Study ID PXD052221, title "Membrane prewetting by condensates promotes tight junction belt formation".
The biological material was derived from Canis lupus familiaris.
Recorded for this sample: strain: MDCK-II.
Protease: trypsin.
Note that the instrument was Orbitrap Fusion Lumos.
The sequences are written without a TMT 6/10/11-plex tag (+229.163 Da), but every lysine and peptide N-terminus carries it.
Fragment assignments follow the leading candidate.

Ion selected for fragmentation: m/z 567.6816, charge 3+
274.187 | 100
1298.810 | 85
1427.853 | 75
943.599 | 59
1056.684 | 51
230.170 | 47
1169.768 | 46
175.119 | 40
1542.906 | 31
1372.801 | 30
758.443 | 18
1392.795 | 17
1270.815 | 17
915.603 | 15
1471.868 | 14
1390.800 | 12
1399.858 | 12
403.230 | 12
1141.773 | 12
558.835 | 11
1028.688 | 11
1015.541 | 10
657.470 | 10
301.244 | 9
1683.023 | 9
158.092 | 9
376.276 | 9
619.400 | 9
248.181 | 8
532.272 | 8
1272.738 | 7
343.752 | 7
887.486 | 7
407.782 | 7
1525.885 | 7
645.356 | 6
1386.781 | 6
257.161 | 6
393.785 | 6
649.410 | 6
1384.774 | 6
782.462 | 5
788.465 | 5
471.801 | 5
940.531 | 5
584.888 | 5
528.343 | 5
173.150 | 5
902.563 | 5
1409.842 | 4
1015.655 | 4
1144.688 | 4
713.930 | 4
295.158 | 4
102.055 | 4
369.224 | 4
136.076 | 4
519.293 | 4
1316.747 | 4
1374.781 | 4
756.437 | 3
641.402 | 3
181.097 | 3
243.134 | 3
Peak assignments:
m/z 102.055: immonium E
m/z 158.092: y_1-NH3+
m/z 175.119: y_1+
m/z 230.170: whole tag
m/z 243.134: int. EL
m/z 257.161: y_2-NH3+
m/z 274.187: y_2+
m/z 301.244: a_1+
m/z 343.752: b_2++
m/z 403.230: y_3+
m/z 407.782: b_3++
m/z 532.272: y_4+
m/z 641.402: b_7-NH3++
m/z 645.356: y_5+
m/z 758.443: y_6+
m/z 887.486: y_7+
m/z 915.603: a_4+
m/z 943.599: b_4+
m/z 1015.541: y_8+
m/z 1028.688: a_5+
m/z 1056.684: b_5+
m/z 1141.773: a_6+
m/z 1169.768: b_6+
m/z 1270.815: a_7+
m/z 1298.810: b_7+
m/z 1372.801: y_9+
m/z 1399.858: a_8+
m/z 1409.842: b_8-H2O+
m/z 1427.853: b_8+
Putative peptide: VKQELLEEVR (confident)
Formula: C70[13C]8H135N17[15N]2O22
Precursor error: -0.5 ppm
Bonds covered: 9 of 9
Precursor neutral mass: 1700.023 Da